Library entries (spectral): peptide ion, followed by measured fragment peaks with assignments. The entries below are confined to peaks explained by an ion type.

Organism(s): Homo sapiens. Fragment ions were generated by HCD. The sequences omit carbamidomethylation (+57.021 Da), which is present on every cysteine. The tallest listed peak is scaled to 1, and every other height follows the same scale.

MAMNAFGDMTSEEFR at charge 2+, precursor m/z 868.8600
```
1218.509/1.00 = y10
1071.447/0.94 = y9
899.397/0.61 = y7
322.190/0.37 = y2
203.086/0.22 = b2
120.082/0.19 = immonium F
175.121/0.17 = y1
667.310/0.15 = y5
246.093/0.15 = internal MN
388.167/0.15 = internal AMNA
175.090/0.11 = a2
317.131/0.11 = internal AMN
```
Match probability: 0.99